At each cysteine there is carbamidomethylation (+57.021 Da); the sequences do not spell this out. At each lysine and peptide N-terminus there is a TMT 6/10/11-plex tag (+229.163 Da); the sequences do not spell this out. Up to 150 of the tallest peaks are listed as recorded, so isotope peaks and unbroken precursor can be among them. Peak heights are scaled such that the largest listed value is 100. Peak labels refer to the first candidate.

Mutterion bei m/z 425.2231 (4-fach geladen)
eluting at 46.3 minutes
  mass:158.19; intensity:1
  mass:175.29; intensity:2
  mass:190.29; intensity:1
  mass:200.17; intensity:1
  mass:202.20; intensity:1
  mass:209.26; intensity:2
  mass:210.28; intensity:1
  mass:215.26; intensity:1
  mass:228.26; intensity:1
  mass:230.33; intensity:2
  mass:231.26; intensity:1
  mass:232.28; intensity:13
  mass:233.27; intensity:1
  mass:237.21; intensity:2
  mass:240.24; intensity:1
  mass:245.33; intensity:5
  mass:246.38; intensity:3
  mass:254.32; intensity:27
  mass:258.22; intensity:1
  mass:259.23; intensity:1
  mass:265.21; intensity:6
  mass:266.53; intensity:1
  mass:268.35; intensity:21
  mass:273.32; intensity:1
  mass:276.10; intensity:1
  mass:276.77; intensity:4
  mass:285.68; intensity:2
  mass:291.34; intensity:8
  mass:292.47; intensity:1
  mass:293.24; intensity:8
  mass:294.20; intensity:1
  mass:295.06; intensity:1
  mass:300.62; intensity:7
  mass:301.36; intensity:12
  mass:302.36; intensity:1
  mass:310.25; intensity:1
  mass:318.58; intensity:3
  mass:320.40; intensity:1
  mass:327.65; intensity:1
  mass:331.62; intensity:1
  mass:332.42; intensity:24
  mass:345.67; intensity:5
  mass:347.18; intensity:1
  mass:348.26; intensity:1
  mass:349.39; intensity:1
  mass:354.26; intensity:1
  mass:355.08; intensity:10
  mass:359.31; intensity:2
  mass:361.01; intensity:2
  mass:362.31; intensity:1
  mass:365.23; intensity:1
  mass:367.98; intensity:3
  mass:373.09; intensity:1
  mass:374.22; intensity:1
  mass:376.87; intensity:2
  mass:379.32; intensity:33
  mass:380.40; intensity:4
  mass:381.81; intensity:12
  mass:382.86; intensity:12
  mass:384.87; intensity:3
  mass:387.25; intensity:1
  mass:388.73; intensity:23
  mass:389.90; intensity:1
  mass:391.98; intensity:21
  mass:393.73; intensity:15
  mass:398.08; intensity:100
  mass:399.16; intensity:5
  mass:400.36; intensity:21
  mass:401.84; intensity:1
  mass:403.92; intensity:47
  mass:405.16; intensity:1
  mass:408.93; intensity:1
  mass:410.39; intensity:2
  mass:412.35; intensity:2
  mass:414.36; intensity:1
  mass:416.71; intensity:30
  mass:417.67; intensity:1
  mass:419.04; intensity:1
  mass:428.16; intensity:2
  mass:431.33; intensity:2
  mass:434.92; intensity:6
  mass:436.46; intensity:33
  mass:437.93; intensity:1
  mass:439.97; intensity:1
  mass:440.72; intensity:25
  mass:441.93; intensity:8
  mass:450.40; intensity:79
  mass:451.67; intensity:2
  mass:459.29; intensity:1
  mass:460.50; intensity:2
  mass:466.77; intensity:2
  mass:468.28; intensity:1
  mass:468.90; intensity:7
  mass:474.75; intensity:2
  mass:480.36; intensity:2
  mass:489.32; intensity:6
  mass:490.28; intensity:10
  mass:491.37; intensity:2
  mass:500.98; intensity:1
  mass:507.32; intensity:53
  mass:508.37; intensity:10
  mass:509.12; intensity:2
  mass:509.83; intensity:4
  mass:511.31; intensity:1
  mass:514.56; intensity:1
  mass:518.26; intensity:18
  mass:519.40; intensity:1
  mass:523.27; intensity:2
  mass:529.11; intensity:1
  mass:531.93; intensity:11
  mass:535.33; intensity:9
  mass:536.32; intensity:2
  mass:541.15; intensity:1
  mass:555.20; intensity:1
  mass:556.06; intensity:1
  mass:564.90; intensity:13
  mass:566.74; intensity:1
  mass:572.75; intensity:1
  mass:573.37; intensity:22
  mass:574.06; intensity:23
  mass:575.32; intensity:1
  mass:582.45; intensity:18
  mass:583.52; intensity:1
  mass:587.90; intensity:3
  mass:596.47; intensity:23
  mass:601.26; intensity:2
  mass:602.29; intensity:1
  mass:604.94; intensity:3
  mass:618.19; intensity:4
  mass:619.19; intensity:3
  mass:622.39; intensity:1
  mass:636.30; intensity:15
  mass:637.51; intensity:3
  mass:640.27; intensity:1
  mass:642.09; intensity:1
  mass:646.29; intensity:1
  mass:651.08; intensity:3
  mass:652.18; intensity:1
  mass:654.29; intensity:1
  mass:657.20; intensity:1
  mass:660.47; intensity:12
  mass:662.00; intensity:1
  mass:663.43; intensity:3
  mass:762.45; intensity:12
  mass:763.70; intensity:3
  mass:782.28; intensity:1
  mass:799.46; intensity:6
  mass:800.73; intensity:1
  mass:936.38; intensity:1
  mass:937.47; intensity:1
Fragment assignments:
232.28: y(2)
379.32: y(3)
507.32: y(4)
254.32: y(4)^2
636.30: y(5)
799.46: y(6)
400.36: y(6)^2
468.90: y(7)^2
518.26: y(8)^2
582.45: y(9)^2
388.73: y(9)^3
651.08: y(10)^2
301.36: b(1)
535.33: b(3)
268.35: b(3)^2
663.43: b(4)
332.42: b(4)^2
381.81: b(5)^2
450.40: b(6)^2
531.93: b(7)^2
355.08: b(7)^3
596.47: b(8)^2
660.47: b(9)^2
440.72: b(9)^3
489.32: y(4)-H2O
490.28: y(4)-NH3
573.37: y(9)-H2O^2
398.08: b(8)^3 or b(2)
762.45: b(5) or b(11)^2
380.40: y(3) isotope
491.37: y(4)-NH3 isotope
508.37: y(4) isotope
536.32: b(3) isotope
Proposed sequence: APHQVHYEQFGR (0.99)
Formula: C74[13C]4H113N22[15N]O20
Calculated mass: 1696.8637 Da
Precursor error: -0.2 ppm
Intensity explained: 63%
Bond coverage: 10 of 11
Measured neutral mass: 1696.863 Da
Order not shown by the fragments: G11-R12

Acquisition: The analysed material came from Paratrimastix pyriformis. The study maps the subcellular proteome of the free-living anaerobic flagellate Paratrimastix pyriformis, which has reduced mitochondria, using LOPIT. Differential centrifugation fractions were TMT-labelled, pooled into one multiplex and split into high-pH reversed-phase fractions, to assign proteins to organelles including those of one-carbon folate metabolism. Sample conditions: material: cells; tmt channels: differential centrifugation subcellular fractions (LOPIT). Protease used: trypsin. Recorded with CID fragmentation (instrument: Orbitrap Fusion). The fragment scans are low resolution (about ±0.5 m/z).